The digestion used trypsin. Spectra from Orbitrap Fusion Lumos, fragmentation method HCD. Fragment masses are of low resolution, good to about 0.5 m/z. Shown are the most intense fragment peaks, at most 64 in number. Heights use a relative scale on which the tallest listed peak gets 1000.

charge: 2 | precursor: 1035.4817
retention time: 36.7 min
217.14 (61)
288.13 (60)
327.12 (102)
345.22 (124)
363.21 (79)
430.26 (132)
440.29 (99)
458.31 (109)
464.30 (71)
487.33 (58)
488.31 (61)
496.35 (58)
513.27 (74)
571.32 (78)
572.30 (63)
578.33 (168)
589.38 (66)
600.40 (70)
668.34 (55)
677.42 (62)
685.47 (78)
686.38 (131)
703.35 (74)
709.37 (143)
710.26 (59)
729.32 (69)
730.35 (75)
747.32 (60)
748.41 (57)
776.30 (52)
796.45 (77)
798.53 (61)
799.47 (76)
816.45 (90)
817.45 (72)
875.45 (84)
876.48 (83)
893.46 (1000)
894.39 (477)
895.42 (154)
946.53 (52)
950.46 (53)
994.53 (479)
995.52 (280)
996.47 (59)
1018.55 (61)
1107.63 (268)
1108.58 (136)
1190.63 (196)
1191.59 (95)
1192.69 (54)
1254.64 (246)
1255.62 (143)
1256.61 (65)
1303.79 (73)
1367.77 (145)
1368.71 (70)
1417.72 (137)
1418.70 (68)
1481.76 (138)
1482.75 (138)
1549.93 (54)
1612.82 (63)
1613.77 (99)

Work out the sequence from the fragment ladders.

For the precursor at m/z 1035.4817 in charge state 2+, the neutral mass is 2068.949 Da.

y ladder, starting at 19.018 for water plus a proton, read from the C-terminus:
y? 363.21: +344.19 = an unassigned stretch
y? 464.30: +101.09 = T
y? 578.33: +114.03 = N
y? 709.37: +131.04 = M
y? 796.45: +87.08 = S
y? 893.46: +97.01 = P
y? 994.53: +101.07 = T
y? 1107.63: +113.10 = L/I
y? 1254.64: +147.01 = maybe F, or M(+15.99)
y? 1367.77: +113.13 = L/I
y? 1481.76: +113.99 = N
y? 1612.82: +131.06 = M
Mass difference, last y ion to MH+: 457.14 = an unassigned stretch

b series, N-terminal residue first, counted from a proton (1.007):
b2 217.14: +216.13 = a mass that would fit C + L/I, or D + T, or E + S
b3 288.13: +70.99 = A
b4 345.22: +57.09 = G
b5 458.31: +113.09 = L/I
b6 589.38: +131.07 = M
b7 703.35: +113.97 = N
b8 816.45: +113.10 = L/I

From these steps alone: [216.13 Da]AGLMNL[147.01 Da]LTPSMNT[344.19 Da]. Any L could be I.

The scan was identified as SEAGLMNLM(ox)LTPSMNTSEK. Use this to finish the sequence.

216.13: SE, 216.075 by calculation
147.01: M(ox), 147.035 by calculation
344.19: SEK, 344.170 by calculation
Calculated mass 2068.948 Da; observed 2068.949 Da.

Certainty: confident, 99%
What each peak is:
y3: 363.21
y4: 464.30
y5: 578.33
y6: 709.37
y7: 796.45
y8: 893.46
y9: 994.53
y10: 1107.63
y11: 1254.64
y12: 1367.77
y13: 1481.76
y14: 1612.82
b2: 217.14
b3: 288.13
b4: 345.22
b5: 458.31
b6: 589.38
b7: 703.35
b8: 816.45
y8-H2O: 875.45
b4-H2O: 327.12
b5-H2O: 440.29
b6-H2O: 571.32
b7-H2O: 685.47
b7-NH3: 686.38
b8-H2O: 798.53
b8-NH3: 799.47
b9-NH3: 946.53
a5: 430.26
y6 M+1: 710.26
y8 M+1: 894.39
y9 M+1: 995.52
y10 M+1: 1108.58
y11 M+1: 1255.62
y12 M+1: 1368.71
y13 M+1: 1482.75